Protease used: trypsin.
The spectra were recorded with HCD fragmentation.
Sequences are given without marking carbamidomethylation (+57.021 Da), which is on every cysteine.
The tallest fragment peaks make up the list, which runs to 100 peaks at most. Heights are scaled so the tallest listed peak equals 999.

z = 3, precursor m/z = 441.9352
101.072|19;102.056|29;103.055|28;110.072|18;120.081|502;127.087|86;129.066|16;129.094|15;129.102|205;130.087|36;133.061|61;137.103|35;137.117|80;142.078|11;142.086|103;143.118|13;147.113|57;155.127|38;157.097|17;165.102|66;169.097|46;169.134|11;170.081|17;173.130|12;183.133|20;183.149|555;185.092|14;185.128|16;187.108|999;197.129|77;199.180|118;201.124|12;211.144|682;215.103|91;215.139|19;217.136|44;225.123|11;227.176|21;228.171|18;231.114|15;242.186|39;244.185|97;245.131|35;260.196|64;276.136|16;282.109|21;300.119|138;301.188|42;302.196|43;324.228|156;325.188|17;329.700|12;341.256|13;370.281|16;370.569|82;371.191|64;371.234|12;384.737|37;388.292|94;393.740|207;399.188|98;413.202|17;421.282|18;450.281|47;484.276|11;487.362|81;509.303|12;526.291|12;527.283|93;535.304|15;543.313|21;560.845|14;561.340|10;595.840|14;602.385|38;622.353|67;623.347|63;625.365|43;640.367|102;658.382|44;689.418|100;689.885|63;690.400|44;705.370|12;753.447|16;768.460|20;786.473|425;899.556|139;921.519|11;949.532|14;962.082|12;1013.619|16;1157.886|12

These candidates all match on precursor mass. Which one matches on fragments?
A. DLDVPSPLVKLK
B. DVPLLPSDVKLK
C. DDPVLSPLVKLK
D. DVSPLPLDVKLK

B.

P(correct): 0.99
Fragment assignments:
m/z 147.11: y1
m/z 260.20: y2
m/z 388.29: y3
m/z 487.36: y4
m/z 244.19: y4++
m/z 602.39: y5
m/z 689.42: y6
m/z 786.47: y7
m/z 393.74: y7++
m/z 899.56: y8
m/z 450.28: y8++
m/z 370.57: y10+++
m/z 215.10: b2
m/z 129.10: y1-H2O
m/z 130.09: y1-NH3
m/z 242.19: y2-H2O
m/z 370.28: y3-H2O
m/z 768.46: y7-H2O
m/z 384.74: y7-H2O++
m/z 187.11: a2
m/z 282.11: internal PSD-H2O
m/z 300.12: internal PSD
m/z 324.23: internal PLL
m/z 341.26: internal VKL
m/z 399.19: internal PSDV
m/z 413.20: internal LPSD
m/z 421.28: internal PLLP
m/z 527.28: internal PSDVK
m/z 640.37: internal PSDVKL